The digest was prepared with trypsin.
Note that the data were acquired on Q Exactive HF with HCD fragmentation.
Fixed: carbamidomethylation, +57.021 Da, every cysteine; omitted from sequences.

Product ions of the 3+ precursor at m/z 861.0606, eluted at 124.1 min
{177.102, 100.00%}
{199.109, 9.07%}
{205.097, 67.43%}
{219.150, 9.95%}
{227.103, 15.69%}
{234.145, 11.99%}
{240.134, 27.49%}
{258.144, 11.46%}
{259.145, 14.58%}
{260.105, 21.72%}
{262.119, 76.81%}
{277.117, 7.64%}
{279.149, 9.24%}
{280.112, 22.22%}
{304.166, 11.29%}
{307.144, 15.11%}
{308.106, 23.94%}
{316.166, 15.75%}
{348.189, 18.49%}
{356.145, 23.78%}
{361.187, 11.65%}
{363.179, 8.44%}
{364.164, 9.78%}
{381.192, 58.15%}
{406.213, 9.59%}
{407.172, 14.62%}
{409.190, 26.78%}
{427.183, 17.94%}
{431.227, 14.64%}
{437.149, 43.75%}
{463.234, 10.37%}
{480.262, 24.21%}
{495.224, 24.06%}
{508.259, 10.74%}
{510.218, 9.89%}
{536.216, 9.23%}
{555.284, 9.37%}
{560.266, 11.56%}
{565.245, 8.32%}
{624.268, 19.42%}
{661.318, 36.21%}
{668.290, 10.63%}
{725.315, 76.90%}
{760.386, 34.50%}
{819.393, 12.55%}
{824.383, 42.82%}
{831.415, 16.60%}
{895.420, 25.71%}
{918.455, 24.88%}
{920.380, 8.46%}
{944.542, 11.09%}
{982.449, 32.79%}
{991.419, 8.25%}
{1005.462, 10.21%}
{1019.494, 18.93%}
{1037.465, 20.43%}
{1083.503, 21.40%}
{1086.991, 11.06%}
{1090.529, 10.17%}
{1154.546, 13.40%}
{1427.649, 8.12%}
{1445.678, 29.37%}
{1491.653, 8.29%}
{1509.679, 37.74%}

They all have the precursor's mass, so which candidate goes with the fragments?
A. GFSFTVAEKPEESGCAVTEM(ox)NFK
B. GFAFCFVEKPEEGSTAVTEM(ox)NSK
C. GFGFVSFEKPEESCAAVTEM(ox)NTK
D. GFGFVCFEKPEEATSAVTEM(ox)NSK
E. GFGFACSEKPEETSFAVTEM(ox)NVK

Best fit: D

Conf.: 0.99
Peak labels:
- a2, 177.10
- int PE-CO, 199.11
- b2, 205.10
- int PE, 227.10
- y2, 234.15
- int EK-H2O, 240.13
- int EK, 258.14
- int VC, 260.11
- b3, 262.12
- int FE, 277.12
- int CF-CO, 280.11
- int GFV, 304.17
- int CF, 308.11
- y3, 348.19
- int PEE, 356.15
- a4, 381.19
- b4, 409.19
- int PEEA, 427.18
- y4-CH4SO, 431.23
- int CFE, 437.15
- a5, 480.26
- y4, 495.22
- b5, 508.26
- int VCFE, 536.22
- y5-CH4SO, 560.27
- int CFEK, 565.25
- y5, 624.27
- y6-CH4SO, 661.32
- b6, 668.29
- y6, 725.32
- y7-CH4SO, 760.39
- y15++, 819.39
- y7, 824.38
- y8, 895.42
- y9-CH4SO, 918.46
- y9, 982.45
- y18-CH4SO++, 1005.46
- y18++, 1037.47
- y10, 1083.50
- y19++, 1086.99
- y11, 1154.55
- b12, 1427.65
- y14-CH4SO, 1445.68
- y14-H2O, 1491.65
- y14, 1509.68